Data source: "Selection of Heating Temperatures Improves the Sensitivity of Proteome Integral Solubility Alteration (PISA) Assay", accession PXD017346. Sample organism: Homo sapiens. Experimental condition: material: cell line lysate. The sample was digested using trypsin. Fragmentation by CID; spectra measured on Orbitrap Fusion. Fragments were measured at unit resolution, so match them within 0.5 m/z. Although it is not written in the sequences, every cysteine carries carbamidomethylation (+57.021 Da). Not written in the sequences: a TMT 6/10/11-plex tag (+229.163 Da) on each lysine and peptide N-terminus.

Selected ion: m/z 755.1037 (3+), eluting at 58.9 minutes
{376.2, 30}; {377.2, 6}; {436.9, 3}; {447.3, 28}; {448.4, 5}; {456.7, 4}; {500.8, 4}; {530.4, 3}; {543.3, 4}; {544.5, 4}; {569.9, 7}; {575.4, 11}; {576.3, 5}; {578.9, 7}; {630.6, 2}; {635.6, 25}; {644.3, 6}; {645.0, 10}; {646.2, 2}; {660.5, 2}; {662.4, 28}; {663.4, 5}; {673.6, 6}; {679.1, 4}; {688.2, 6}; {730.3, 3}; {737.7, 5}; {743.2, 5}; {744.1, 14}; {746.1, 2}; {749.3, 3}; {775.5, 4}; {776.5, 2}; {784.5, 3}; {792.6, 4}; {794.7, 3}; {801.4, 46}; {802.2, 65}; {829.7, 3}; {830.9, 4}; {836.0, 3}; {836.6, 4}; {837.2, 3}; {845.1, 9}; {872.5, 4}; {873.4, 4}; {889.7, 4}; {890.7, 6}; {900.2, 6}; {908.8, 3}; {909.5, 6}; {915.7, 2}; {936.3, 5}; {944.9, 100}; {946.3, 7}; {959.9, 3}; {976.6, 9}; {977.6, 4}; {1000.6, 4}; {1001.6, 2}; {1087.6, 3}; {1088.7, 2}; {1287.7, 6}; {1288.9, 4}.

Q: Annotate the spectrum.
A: y1 = 376.2; y2 = 447.3; y3 = 575.4; y4 = 662.4; y5 = 775.5; y7 = 976.6; b3 = 543.3; b7 = 1000.6; b8 = 1087.6; b10 = 1287.7; b13^2+ = 801.4; b14^2+ = 845.1; b16^2+ = 944.9; y12-18^2+ = 744.1; b10-18^2+ = 635.6; y1 13C = 377.2; y2 13C = 448.4; y3 13C = 576.3; y4 13C = 663.4; y5 13C = 776.5; y7 13C = 977.6; b7 13C = 1001.6; b10 13C = 1288.9

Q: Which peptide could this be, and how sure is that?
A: SLITDLQSSISNLSQAK
Estimated probability: 99%

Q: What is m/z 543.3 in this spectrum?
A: That peak, m/z 543.3, is b3: the first 3 residues (SLI), charge 1+.

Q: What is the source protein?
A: Nuclear mitotic apparatus protein 1 (NUMA1, Q14980), residues 466 to 482.

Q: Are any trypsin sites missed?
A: Zero.